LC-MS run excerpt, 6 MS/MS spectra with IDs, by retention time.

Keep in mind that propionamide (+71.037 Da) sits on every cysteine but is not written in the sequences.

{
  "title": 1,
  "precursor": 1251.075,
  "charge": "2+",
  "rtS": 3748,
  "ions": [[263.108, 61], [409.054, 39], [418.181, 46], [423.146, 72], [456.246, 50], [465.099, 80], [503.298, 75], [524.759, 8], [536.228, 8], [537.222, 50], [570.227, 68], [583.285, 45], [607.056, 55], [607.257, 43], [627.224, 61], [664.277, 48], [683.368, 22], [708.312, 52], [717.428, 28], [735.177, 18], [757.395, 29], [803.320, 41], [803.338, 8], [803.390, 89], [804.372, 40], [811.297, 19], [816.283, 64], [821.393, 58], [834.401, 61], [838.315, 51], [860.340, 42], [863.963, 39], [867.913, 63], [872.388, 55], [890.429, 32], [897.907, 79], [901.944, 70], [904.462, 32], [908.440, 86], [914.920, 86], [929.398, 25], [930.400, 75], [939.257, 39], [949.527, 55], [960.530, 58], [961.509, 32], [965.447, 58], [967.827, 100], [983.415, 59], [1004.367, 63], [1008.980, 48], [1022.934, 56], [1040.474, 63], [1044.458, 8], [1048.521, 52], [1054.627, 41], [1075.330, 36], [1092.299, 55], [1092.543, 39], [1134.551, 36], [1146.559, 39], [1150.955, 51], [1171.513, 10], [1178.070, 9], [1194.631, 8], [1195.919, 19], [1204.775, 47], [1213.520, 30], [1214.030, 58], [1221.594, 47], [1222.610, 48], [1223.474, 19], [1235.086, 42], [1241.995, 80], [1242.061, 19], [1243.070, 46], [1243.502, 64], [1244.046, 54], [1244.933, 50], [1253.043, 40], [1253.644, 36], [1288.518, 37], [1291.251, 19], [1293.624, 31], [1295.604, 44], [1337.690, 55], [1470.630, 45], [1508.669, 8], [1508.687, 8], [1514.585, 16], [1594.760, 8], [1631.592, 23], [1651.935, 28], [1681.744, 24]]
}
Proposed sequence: TCM(ox)IATISPGM(ox)ASCENTLNTLR (confidence 90%)
Labelled peaks: 803.390 is b7-H2O, 908.440 is b8, 503.298 is y4, 423.146 is b3, 821.393 is b7, 960.530 is y8, 708.312 is b6, 1221.594 is y10, 607.257 is b5, 1134.551 is y9, 890.429 is b8-H2O, 757.395 is b7-CH4SO, 717.428 is y6, 1242.061 is precursor-H2O²⁺, 536.228 is b4

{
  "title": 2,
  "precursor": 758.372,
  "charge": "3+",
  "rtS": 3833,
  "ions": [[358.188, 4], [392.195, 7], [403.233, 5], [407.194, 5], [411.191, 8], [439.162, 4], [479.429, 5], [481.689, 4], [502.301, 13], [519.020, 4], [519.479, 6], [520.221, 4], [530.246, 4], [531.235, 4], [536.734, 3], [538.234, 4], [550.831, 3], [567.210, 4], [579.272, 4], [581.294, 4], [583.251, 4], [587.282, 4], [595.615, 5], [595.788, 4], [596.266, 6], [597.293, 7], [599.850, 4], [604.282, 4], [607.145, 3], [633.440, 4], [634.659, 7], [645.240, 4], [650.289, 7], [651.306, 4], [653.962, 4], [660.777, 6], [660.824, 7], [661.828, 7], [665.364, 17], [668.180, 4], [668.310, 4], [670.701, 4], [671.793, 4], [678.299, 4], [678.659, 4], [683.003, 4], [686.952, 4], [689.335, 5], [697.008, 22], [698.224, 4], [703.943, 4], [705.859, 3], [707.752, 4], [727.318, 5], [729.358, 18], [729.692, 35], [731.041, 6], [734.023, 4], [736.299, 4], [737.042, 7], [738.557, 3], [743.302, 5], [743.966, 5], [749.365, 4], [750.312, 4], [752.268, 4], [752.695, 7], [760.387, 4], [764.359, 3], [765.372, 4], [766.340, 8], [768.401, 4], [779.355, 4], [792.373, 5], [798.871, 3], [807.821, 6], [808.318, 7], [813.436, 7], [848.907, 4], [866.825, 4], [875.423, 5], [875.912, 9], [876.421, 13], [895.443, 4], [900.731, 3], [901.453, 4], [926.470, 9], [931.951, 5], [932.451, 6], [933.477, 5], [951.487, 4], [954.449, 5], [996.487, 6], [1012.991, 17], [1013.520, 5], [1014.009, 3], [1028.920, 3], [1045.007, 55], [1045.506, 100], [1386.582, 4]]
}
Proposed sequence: SPPELGERPDELGFVM(ox)DNVR (confidence 99%)
Labelled peaks: 1045.506 is y18²⁺ 13C, 1045.007 is y18²⁺, 729.692 is y19³⁺ 13C, 697.008 is y18³⁺, 729.358 is y19³⁺, 411.191 is b4, 752.695 is precursor-NH3³⁺, 650.289 is y5, 660.824 is b12²⁺, 996.487 is y17²⁺, 932.451 is y16²⁺ 13C, 875.423 is y15²⁺, 689.335 is b13²⁺, 931.951 is y16²⁺, 604.282 is b11²⁺, 581.294 is b6, 749.365 is y6

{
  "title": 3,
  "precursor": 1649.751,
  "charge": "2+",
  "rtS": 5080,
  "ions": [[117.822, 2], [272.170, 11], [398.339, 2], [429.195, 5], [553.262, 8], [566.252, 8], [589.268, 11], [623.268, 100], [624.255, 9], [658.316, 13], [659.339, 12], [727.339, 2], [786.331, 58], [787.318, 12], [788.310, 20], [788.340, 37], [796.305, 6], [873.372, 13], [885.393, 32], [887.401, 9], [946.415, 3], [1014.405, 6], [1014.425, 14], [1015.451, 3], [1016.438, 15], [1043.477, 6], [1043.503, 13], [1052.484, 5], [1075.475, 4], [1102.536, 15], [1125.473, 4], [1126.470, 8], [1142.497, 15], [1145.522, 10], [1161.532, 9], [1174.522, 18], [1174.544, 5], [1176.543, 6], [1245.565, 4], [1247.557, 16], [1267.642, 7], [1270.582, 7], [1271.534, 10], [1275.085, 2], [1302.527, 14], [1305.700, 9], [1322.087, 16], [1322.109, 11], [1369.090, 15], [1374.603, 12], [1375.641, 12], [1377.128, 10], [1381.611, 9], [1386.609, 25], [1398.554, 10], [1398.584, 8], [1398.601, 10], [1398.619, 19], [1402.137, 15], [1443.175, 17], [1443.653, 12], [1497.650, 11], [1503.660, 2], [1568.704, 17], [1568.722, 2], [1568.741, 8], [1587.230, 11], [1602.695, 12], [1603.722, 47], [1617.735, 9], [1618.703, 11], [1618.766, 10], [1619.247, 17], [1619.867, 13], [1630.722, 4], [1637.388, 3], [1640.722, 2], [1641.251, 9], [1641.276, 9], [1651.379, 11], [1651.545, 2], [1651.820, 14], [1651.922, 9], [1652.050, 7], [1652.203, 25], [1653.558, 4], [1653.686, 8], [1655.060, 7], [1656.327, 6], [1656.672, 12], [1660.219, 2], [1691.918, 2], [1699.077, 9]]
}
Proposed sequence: VAEDLESEGLMAEEVQAVQQQEVYGM(ox)M(ox)PR (confidence 99%)
Labelled peaks: 623.268 is y5, 786.331 is y6, 885.393 is y7, 1398.619 is y11, 1174.522 is b11, 1142.497 is y9, 1014.425 is y8, 873.372 is b8, 1374.603 is b13, 1602.695 is b15, 272.170 is y2, 1377.128 is y24-H2O²⁺, 1381.611 is y11-NH3, 1641.251 is precursor-NH3²⁺, 566.252 is y4, 1176.543 is y20-NH3²⁺, 1043.477 is b10, 429.195 is int(AEDL), 1245.565 is b12, 1125.473 is y9-NH3, 1503.660 is b14, 1568.722 is y13, 1640.722 is precursor-H2O²⁺

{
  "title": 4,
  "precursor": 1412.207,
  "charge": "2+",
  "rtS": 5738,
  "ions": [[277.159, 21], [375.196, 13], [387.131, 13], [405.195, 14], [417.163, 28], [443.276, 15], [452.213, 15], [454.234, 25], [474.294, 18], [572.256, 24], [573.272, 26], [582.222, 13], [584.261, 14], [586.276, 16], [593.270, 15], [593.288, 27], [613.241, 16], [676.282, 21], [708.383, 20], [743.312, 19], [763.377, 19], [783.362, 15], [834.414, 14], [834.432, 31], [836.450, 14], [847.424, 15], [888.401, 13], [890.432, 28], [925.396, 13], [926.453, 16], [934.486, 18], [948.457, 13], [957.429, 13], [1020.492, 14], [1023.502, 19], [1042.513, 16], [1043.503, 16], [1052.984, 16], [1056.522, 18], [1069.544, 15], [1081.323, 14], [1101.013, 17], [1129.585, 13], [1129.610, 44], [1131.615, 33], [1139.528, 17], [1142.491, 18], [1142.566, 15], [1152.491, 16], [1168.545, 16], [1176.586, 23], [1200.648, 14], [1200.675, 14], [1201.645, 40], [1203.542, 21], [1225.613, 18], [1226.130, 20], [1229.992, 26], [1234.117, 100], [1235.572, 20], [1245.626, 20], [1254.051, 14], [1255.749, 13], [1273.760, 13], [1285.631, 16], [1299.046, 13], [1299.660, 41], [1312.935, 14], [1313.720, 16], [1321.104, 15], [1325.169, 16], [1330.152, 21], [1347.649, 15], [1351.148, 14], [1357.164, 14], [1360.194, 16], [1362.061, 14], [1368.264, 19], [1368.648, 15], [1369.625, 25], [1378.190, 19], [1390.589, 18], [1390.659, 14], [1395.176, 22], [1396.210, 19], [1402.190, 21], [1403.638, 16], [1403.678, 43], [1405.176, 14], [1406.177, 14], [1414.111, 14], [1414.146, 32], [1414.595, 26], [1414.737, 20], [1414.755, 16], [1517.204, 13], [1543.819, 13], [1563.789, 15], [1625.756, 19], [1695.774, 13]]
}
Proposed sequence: NLEPCDNTPIIDNIAPVVAGISTEEK (confidence 90%)
Labelled peaks: 1234.117 is y23²⁺, 1129.610 is y11, 1403.678 is precursor-NH3²⁺, 454.234 is b4, 1176.586 is y22-H2O²⁺, 763.377 is y7, 743.312 is b6, 1225.613 is y23-NH3²⁺, 1313.720 is y13, 1168.545 is b10, 593.270 is y5, 405.195 is y3, 834.414 is y8, 1200.648 is y12

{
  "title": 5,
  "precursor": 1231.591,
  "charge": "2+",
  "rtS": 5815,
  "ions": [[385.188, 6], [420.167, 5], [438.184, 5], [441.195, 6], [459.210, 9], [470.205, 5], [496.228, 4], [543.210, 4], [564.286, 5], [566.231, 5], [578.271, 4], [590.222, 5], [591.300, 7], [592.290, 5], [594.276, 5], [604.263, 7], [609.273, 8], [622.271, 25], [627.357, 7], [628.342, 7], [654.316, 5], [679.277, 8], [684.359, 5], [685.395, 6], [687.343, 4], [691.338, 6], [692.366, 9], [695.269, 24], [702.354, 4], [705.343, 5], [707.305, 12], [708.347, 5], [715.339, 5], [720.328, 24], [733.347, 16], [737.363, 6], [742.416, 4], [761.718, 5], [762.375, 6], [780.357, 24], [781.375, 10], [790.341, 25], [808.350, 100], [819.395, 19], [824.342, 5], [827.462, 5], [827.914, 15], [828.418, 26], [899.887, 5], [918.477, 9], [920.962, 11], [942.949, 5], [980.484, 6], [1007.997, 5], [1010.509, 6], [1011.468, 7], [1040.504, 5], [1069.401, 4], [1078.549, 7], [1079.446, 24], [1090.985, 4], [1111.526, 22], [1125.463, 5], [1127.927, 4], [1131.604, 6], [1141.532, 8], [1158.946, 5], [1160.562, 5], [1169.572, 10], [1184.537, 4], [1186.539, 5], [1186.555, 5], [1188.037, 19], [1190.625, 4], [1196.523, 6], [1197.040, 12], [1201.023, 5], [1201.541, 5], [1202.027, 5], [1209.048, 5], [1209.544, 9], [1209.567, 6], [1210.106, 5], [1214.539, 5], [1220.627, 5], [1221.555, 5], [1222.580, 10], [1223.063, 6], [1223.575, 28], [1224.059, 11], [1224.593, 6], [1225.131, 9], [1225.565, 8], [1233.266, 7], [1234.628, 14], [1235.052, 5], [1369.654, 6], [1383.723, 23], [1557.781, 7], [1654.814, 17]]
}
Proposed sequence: IETDYWPCPPSLAVVETEWR (confidence 90%)
Labelled peaks: 808.350 is b6, 828.418 is y14²⁺ 13C, 790.341 is b6-H2O, 622.271 is b5, 720.328 is y5, 1079.446 is b8, 780.357 is a6, 1383.723 is y12, 819.395 is y6, 1654.814 is y14, 827.914 is y14²⁺, 920.962 is y15²⁺, 1222.580 is precursor-H2O²⁺, 692.366 is y12²⁺, 459.210 is b4, 918.477 is y7, 591.300 is y4, 1557.781 is y13, 604.263 is b5-H2O, 441.195 is b4-H2O, 1223.063 is precursor-NH3²⁺, 594.276 is a5

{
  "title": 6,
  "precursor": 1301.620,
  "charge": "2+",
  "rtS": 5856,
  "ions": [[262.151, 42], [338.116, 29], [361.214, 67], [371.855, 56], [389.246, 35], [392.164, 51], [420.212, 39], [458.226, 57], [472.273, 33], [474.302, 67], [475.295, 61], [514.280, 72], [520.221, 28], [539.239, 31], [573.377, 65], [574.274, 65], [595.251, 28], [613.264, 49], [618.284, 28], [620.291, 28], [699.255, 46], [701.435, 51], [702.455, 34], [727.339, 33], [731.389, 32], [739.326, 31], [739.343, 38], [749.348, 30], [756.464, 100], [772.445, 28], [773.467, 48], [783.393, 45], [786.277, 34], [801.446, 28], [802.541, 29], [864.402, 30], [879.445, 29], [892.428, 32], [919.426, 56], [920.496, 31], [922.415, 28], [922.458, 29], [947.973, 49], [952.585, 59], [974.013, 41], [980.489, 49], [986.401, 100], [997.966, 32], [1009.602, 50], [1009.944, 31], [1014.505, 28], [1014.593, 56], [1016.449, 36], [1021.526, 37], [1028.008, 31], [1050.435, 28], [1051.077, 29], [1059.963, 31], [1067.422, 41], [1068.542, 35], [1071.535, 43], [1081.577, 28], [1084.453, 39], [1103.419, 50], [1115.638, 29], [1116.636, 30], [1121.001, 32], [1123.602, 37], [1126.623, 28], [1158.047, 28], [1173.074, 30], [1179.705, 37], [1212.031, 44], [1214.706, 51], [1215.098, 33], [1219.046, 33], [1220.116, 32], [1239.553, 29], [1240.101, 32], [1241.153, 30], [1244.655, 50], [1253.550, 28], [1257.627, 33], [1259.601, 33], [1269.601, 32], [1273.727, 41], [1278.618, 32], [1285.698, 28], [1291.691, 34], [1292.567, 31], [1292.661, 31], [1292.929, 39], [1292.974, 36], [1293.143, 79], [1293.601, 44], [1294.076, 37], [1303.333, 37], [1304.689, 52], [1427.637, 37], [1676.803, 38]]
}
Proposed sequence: CYVDM(ox)STVDADTVTELAQVIVSR (confidence 99%)
Labelled peaks: 986.401 is b8, 361.214 is y3, 474.302 is y4, 573.377 is y5, 1014.593 is y9, 701.435 is y6, 1214.706 is y11, 699.255 is b5, 262.151 is y2, 786.277 is b6, 1116.636 is y10 13C, 338.116 is b2, 1115.638 is y10

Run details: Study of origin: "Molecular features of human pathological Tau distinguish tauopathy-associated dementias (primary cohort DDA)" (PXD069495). Organism(s): Homo sapiens. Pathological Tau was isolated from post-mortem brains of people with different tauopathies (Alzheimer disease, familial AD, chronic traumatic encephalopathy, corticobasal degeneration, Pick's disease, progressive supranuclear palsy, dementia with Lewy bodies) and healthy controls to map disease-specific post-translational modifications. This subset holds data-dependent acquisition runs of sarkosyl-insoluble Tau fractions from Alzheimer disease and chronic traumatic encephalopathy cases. The sample: material: cerebral cortex; clinical group: chronic traumatic encephalopathy; extract: sarkosyl-insoluble fraction. Enzymatic digestion was performed using trypsin. The measurements were made on timsTOF Pro.